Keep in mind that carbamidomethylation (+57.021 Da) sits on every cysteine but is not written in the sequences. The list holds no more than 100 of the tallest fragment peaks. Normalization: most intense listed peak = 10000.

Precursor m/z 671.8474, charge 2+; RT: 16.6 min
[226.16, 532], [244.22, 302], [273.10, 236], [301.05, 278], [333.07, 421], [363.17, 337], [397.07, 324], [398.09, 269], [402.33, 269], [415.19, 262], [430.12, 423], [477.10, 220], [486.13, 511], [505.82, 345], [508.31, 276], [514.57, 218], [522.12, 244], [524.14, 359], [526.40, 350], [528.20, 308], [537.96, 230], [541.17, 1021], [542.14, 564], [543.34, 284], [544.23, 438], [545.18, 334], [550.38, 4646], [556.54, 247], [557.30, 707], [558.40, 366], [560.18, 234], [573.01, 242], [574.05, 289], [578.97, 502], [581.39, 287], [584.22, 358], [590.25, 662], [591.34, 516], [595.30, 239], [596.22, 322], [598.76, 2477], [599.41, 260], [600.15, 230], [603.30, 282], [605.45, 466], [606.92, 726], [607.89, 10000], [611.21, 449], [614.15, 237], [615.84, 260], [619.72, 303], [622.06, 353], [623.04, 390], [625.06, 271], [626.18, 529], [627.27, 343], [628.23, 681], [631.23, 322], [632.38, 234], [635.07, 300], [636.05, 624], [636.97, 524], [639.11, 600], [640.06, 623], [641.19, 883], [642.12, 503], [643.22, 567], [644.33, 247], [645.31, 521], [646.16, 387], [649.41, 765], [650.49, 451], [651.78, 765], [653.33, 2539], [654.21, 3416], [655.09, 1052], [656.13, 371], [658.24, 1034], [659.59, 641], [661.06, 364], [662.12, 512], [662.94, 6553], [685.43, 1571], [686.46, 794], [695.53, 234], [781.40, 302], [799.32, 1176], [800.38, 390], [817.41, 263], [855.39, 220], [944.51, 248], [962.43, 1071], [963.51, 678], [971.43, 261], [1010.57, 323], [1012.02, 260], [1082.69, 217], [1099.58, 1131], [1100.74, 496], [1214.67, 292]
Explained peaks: 607.89 y10++, 662.94 p-H2O++, 550.38 y9++, 598.76 b10++ or y10-H2O++, 685.43 y6, 799.32 y7, 1099.58 y9, 962.43 y8, 658.24 b5, 541.17 y9-H2O++, 641.19 b5-NH3, 686.46 y6 isotope, 963.51 y8 isotope, 226.16 b2-H2O, 1100.74 y9 isotope, 544.23 b4, 333.07 y3, 800.38 y7 isotope, 363.17 b3-H2O, 1010.57 b8, 781.40 y7-H2O, 244.22 b2, 944.51 y8-H2O
Ranking:
- KDHYNPVRGEK (prob. 0.99)
Modified residues: none
Formula: C58H91N19O18
Mass error: +1.0 ppm
Explained intensity: 51%
Bond coverage: 6 of 10
Protein: Malate synthase G (glcB, A0A7V9Z887)
Species: Thermaerobacillus caldiproteolyticus
Neutral mass: 1341.680 Da

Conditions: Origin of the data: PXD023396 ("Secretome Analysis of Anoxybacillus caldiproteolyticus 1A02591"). The specimen is from Thermaerobacillus caldiproteolyticus. Recorded for this sample: strain: 1A02591; material: culture supernatant (secretome); medium: casein medium (0.3% casein, 0.2% yeast extract, artificial seawater, pH 7.5); time: 12 h growth at 55°C; extract: TCA/acetone precipitated proteins, trypsin digest; genome: JAEILW000000000. enzyme=trypsin. Instrument: LTQ Orbitrap Elite (fragmentation by CID). MS2 resolution: low (0.5 m/z tolerance).